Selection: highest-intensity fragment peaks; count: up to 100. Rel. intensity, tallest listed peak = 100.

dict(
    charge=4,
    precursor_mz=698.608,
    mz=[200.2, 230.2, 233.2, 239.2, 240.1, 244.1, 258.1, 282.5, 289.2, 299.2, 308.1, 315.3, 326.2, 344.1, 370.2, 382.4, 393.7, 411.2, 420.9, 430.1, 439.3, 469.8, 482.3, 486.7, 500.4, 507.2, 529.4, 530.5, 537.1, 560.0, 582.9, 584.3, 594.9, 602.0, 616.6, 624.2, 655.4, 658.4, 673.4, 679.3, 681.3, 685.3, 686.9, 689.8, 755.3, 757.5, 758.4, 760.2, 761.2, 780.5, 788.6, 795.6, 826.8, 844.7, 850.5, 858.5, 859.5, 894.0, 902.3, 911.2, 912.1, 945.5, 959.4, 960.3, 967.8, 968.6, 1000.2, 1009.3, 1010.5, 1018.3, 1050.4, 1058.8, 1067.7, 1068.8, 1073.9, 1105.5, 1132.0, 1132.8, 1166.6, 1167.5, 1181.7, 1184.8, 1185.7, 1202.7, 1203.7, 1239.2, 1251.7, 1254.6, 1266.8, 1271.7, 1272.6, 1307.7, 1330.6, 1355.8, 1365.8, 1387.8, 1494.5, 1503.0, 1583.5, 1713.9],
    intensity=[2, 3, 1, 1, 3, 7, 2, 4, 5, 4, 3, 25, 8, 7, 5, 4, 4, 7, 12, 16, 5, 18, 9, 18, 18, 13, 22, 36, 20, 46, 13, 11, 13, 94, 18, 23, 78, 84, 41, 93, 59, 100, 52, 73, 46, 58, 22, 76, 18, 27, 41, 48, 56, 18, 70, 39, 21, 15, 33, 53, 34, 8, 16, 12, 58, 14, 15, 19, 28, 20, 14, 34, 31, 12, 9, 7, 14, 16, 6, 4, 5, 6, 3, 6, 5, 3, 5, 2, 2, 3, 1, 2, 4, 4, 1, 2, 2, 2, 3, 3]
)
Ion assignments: y2 +PK (244.1) | y3 +A (315.3) | y5 +VD (529.4) | y6 +E (658.4) | y7 +V (757.5) | y8 +T (858.5) | y9^2 +L (486.7) | y12 +SSG (1202.7) | y17 (1713.9) | b5 (681.3) | b6 +V (780.5) | b13^2 (760.2) | b13^3 (507.2) | b14^2 +A (795.6) | b15^3 +S (560.0) | b17^2 +SG (911.2) | b18^2 +L (967.8) | b19^2 +T (1018.3) | b19^3 (679.3) | b20^2 +V (1067.7) | b21^2 +E (1132.0) | b21^3 (755.3) | b22^2 +V (1181.7) | b23^2 +D (1239.2) | b23^3 (826.8) | b24^3 +A (850.5) | y10-H2O (1010.5) | b19-H2O^2 (1009.3) | b20-H2O^2 (1058.8) | y4 or y8^2 (430.1) | y7+i (758.4) | y8+i (859.5) | y12+i (1203.7)
Best match: (ac)-NHEEEVKGLQAQIASSGLTVEVDAPK (80%)

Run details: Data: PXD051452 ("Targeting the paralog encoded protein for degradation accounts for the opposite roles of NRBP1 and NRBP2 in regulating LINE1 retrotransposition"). Sample source (organism): Homo sapiens. Sample conditions: strain: MCF-7; material: cells; extract: immunoprecipitate, in-gel trypsin digest. Proteolytic enzyme: trypsin. Fragments were measured at unit resolution, so match them within 0.5 m/z.